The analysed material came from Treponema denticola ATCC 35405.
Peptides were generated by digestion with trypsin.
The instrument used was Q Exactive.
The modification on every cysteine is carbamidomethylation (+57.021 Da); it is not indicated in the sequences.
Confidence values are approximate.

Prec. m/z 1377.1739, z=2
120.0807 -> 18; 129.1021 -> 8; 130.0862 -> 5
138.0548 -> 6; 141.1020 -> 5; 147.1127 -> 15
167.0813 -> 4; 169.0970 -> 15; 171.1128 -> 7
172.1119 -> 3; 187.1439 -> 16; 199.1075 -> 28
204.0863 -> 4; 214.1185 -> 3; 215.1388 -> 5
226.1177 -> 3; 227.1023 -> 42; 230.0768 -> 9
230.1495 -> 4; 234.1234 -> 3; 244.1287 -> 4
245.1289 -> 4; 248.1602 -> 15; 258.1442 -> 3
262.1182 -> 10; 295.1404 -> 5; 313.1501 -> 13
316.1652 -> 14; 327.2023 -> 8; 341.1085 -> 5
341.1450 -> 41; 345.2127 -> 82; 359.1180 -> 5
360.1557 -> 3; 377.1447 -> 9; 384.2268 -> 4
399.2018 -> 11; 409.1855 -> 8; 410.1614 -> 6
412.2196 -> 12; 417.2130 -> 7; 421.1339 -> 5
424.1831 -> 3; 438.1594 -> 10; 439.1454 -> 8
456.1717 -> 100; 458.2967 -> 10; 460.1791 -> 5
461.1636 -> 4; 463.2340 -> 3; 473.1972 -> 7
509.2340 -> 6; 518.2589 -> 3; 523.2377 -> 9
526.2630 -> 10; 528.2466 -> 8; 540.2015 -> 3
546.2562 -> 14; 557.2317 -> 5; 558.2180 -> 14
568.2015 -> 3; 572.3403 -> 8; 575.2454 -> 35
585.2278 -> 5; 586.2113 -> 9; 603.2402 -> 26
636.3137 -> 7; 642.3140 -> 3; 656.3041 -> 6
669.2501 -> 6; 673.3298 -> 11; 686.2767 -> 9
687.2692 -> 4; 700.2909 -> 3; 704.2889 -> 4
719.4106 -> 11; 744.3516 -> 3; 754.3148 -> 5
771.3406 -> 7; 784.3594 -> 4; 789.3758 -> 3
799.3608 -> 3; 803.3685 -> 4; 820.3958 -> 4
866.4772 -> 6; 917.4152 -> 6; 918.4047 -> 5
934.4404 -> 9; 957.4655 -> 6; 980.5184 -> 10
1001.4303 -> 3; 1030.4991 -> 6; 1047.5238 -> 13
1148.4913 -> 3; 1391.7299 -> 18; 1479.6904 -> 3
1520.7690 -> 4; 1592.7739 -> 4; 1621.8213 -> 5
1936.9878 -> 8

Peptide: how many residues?
The peptide has 24 residues.

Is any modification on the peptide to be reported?
No, nothing to report.

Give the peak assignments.
120.0807: F immonium
129.1021: y1-18
130.0862: y1-17
147.1127: y1
187.1439: a2
215.1388: b2
230.1495: y2-18
248.1602: y2
295.1404: PTN-18 internal
313.1501: PTN internal
316.1652: FPA internal
327.2023: y3-18
341.1085: END-18 internal
341.1450: PEN internal
345.2127: y3
359.1180: END internal
360.1557: DFP internal
377.1447: NDF internal
409.1855: NFF internal
412.2196: PTNV internal
417.2130: PAFT internal
456.1717: PEND internal
458.2967: y4
463.2340: FPAF internal
526.2630: PTNVN internal
546.2562: PAFTE internal
572.3403: y5
603.2402: PENDF internal
673.3298: PTNVNF internal
700.2909: PENDFP internal
719.4106: y6
799.3608: b7-18
866.4772: y7
980.5184: y8
1391.7299: y12
1520.7690: y13
1621.8213: y14
1936.9878: y17

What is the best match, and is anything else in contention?
TIPENDFPAFTEPTNVNFFNIPTK
How sure: 0.99
Other candidates: n/a

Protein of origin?
Beta sliding clamp (dnaN, Q73R60), residues 110 to 133.